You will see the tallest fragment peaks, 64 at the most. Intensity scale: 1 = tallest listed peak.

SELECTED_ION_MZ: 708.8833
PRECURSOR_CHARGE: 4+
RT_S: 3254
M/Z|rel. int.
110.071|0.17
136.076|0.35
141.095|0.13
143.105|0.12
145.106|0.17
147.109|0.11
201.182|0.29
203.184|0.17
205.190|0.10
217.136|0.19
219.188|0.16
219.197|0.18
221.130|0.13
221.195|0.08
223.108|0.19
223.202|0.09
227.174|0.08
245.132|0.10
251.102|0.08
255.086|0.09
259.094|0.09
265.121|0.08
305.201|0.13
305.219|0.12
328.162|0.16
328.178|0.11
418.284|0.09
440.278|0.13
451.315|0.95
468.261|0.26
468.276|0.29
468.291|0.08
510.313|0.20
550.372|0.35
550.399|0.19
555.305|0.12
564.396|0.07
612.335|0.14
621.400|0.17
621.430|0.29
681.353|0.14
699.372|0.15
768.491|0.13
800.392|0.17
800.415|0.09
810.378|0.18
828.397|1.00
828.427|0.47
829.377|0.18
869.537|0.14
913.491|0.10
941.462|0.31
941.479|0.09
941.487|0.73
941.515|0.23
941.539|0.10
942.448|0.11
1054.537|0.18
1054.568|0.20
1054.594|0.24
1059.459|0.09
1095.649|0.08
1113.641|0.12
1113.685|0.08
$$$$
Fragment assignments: Y immonium (136.076), internal SY-CO (223.108), internal LL (227.174), internal SY (251.102), a(1) (440.278), y(1) (451.315), b(1) (468.276), b(2) (555.305), b(3) (612.335), y(3) (621.430), b(4)-H2O (681.353), b(4) (699.372), y(4) (768.491), b(5)-H2O (810.378), b(5) (828.397), y(5) (869.537), a(6) (913.491), b(6) (941.487), b(7) (1054.568), y(7)-H2O (1095.649), y(7) (1113.641)
Sequences that fit:
1) (+304.21)-YSGSELLLSYTSNPFTFAVK(+304.21) (prob. 99%)
PTMs: an iTRAQ 8-plex tag on the N-terminus and an iTRAQ 8-plex tag on K20; Molecular formula: C118[13C]14H202N28[15N]2O38; Monoisotopic mass: 2831.5207 Da; Precursor error: -5.8 ppm; Share of listed intensity explained: 45%; Measured neutral mass: 2831.504 Da

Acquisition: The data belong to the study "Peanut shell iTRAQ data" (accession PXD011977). The specimen is from Arachis hypogaea. Enzyme: trypsin. The instrument was TripleTOF 5600.